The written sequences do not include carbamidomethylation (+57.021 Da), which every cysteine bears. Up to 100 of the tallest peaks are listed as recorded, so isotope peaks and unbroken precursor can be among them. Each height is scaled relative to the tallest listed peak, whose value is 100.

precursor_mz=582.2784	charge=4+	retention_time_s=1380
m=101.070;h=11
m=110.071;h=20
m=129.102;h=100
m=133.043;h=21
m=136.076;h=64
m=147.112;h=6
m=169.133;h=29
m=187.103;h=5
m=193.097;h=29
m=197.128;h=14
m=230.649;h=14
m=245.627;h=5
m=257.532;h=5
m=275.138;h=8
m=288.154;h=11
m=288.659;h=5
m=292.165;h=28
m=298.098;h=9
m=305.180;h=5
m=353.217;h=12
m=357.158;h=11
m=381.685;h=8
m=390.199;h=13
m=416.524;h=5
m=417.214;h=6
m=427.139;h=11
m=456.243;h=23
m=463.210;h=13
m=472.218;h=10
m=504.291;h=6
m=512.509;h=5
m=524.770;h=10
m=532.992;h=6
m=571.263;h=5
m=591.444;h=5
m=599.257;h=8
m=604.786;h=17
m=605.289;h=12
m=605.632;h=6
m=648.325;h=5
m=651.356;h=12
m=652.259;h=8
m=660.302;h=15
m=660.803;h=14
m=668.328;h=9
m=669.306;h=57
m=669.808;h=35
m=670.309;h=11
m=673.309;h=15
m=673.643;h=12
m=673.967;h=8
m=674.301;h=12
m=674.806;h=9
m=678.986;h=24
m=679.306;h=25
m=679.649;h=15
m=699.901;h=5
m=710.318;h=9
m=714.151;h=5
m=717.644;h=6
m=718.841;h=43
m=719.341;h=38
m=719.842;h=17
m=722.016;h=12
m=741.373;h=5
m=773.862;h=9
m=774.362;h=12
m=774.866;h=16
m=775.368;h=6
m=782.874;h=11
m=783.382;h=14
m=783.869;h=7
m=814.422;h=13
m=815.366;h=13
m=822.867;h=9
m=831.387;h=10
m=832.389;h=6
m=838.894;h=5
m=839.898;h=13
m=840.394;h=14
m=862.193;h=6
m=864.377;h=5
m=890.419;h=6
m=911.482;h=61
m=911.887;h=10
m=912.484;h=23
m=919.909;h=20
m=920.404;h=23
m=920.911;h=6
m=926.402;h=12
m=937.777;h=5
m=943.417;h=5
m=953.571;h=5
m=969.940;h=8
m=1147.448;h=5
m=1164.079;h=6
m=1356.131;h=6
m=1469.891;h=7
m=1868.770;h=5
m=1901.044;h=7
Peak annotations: 129.102: y1-H2O+ | 136.076: imm Y | 911.482: y7+ | 669.306: y10++ | 718.841: y11++ | 719.341: y11++ 13C | 669.808: y10++ 13C | 169.133: int PV-CO | 292.165: b2+ | 678.986: y16+++ | 912.484: y7+ 13C | 456.243: y7++ | 920.404: y14++ 13C | 133.043: imm C(cam) | 919.909: y14++ | 110.071: imm H | 719.842: y11++ 13C2 | 604.786: y9++ | 774.866: y12-NH3++ 13C | 660.302: y10-H2O++ | 840.394: y13++ 13C | 660.803: y10-H2O++ 13C | 197.128: int PV | 783.382: y12++ 13C | 839.898: y13++ | 814.422: y6+ | 605.289: y9++ 13C | 651.356: y5+ | 774.362: y12-NH3++ | 357.158: int PVC | 427.139: int ECH | 101.070: imm Q | 782.874: y12++ | 670.309: y10++ 13C2 | 831.387: y13-NH3++ | 524.770: y8++ | 773.862: y12-H2O++ | 298.098: int CH | 710.318: y11-NH3++ | 381.685: b6++ | 275.138: b2-NH3+ | 890.419: b7+ | 920.911: y14++ 13C2 | 147.112: y1+ | 775.368: y12-NH3++ 13C2 | 504.291: y4+ | 648.325: b5+
ID: YKPVCNQVECHPYFNRSK, probability 0.99
Formula: C102H152N30O29S2; Precursor mass error: +2.7 ppm; Cleavages seen: 13 of 17; Protein: Aldo-keto reductase family 1 member C3 (AKR1C3, P42330); Residues: 184-201; Taxon: Homo sapiens; Observed mass: 2325.084 Da; Residues the ladder does not order: Y1-K2, P3-V4, N15-S17

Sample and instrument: Organism of origin: Homo sapiens. Proteins were subjected to digestion with trypsin. Fragmentation = HCD.